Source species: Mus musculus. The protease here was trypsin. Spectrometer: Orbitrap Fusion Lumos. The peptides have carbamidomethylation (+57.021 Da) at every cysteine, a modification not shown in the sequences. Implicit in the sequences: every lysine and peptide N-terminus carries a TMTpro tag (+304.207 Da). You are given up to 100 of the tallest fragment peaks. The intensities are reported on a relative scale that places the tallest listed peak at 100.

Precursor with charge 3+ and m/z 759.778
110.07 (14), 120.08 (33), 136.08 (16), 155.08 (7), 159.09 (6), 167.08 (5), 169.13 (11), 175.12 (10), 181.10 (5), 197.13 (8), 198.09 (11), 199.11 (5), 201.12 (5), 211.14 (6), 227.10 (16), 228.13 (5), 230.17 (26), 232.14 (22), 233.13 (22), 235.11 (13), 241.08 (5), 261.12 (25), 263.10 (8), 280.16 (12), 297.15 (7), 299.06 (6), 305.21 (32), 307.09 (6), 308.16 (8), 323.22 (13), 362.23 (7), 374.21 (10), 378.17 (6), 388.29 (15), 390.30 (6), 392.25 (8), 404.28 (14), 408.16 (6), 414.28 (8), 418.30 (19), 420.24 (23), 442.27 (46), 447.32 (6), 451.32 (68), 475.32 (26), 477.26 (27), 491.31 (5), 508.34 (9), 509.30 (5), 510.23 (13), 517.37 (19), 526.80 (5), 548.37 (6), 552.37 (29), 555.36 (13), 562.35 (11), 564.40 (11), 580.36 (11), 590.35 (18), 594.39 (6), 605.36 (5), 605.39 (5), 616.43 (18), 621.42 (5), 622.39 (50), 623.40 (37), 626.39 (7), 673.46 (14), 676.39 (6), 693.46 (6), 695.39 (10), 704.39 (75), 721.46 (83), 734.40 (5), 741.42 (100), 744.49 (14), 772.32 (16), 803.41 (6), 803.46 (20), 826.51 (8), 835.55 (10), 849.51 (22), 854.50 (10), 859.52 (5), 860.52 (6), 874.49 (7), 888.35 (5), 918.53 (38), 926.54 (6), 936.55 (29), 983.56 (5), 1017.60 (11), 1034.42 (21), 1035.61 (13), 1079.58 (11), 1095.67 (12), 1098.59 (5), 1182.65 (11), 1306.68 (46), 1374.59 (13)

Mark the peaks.
451.32 [y1], 552.37 [y2], 623.40 [y3], 835.55 [y5], 1095.67 [y7], 362.23 [b1], 475.32 [b2], 622.39 [b3], 721.46 [b4], 849.51 [b5], 936.55 [b6], 1035.61 [b7], 1182.65 [b8], 605.39 [y3-H2O], 918.53 [b6-H2O], 1017.60 [b7-H2O], 447.32 [a2], 594.39 [a3], 693.46 [a4], 374.21 [int PYL], 408.16 [int M[Oxidation]PY], 120.08 [Imm-F], 136.08 [Imm-Y], 305.21 [intact tag]

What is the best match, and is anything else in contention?
GIFVQSVM[Oxidation]PYLVATK
P(correct): 99%

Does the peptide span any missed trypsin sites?
Count: 0.

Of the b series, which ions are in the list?
b1, b2, b3, b4, b5, b6, b7 and b8.

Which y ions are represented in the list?
y1, y2, y3, y5 and y7.